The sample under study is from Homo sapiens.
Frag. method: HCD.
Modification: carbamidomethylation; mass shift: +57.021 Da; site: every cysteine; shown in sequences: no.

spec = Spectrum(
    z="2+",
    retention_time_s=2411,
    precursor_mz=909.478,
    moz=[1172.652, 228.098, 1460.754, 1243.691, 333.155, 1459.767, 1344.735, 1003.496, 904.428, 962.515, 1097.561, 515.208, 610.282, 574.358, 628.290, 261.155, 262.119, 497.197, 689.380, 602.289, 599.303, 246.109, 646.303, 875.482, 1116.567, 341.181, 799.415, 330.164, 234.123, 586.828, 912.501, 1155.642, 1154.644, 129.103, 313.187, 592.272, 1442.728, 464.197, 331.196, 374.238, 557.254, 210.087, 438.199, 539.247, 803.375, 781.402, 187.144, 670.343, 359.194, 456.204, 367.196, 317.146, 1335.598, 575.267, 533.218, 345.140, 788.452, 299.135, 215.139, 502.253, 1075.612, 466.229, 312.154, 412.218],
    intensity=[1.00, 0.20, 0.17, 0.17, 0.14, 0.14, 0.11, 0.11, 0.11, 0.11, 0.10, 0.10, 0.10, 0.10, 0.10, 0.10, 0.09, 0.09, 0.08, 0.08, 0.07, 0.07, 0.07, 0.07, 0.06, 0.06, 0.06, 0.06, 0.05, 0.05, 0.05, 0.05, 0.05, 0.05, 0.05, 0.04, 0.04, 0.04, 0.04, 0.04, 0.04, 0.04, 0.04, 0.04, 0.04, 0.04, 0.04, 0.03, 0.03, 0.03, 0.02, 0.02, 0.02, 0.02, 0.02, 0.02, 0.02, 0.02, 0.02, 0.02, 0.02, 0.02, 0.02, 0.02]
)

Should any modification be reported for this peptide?
No, there is none to report.

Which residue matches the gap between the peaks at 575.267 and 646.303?
The spacing comes out at 71.036. That corresponds to alanine (A), residue mass 71.037.

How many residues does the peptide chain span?
18 amino acid residues.

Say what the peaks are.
{"261.16": "y2 +NK", "374.24": "y3 +I", "574.36": "y5 +SL", "689.38": "y6 +D", "788.45": "y7 +V", "875.48": "y8 +S", "962.52": "y9 +S", "1075.61": "y10 +L", "1172.65": "y11 +P", "586.83": "y11^2", "1243.69": "y12 +A", "1344.74": "y13 +T", "1459.77": "y14 +D", "246.11": "b3 +GST", "359.19": "b4 +I", "575.27": "b6 +DT", "646.30": "b7 +A", "129.10": "y1-H2O", "1154.64": "y11-H2O", "1155.64": "y11-NH3", "1442.73": "y14-NH3", "228.10": "b3-H2O", "341.18": "b4-H2O", "456.20": "b5-H2O", "557.25": "b6-H2O", "628.29": "b7-H2O", "331.20": "a4", "187.14": "int(TI-CO)", "215.14": "int(TI)", "312.15": "int(TID-H2O)", "330.16": "int(TID)", "599.30": "int(PLSSVD)"}

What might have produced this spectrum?
GSTIDTAPLSSVDSLINK
Reliability: near certain